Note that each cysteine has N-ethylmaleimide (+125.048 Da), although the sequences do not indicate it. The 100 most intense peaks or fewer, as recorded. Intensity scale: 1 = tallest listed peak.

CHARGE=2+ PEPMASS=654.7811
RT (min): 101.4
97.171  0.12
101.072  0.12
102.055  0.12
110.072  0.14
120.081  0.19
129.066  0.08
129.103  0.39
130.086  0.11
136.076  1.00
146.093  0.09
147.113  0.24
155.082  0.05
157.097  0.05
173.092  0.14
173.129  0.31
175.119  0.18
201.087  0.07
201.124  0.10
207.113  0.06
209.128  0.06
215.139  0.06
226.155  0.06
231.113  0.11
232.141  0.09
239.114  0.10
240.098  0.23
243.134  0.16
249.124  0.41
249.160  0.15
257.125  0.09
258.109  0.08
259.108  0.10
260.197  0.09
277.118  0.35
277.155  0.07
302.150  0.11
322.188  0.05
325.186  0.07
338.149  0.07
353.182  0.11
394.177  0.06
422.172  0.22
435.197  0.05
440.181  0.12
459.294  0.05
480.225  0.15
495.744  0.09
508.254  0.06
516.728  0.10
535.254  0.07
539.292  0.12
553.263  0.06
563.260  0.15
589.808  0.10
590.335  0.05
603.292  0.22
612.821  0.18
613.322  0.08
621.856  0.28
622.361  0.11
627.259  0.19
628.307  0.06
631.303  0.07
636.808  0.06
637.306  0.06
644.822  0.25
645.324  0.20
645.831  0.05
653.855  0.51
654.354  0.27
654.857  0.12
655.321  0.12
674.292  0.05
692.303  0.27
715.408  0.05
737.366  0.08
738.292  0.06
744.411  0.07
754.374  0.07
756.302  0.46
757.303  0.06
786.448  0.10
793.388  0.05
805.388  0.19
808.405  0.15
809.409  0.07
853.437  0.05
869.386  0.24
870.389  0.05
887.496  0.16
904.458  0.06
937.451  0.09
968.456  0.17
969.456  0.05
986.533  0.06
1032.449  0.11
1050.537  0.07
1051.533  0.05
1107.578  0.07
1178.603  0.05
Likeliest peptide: EFYLEM[+15.9949]TM[+15.9949]GR
Match confidence: confident
Mods: oxidation on M6 and oxidation on M8
Formula: C56H85N13O19S2
Theoretical neutral mass: 1307.5526 Da
Share of listed intensity explained: 39%
Measured neutral mass: 1307.548 Da
What each peak is:
- 136.076: Imm-Y
- 756.302: y6
- 249.124: a2
- 277.118: b2
- 692.303: y6-64
- 869.386: y7
- 422.172: b3-18
- 805.388: y7-64
- 120.081: Imm-F
- 627.259: y5
- 175.119: y1
- 968.456: y8-64
- 563.260: y5-64
- 480.225: y4
- 102.055: a1
- 440.181: b3
- 1032.449: y8
- 259.108: b2-18
- 516.728: y8^2
- 232.141: y2
- 535.254: b4-18
- 738.292: y6-18
- 553.263: b4
- 757.303: y6 iso1
- 870.389: y7 iso1
- 969.456: y8-64 iso1
- 435.197: y7^2

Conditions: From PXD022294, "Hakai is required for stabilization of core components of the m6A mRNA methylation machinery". Material from Drosophila melanogaster was analysed. Conditions of this sample: strain: S2R+; material: cells; genotype: control knockdown (lacZ dsRNA). Protease for the digest: trypsin. Acquisition: HCD on Q Exactive Plus.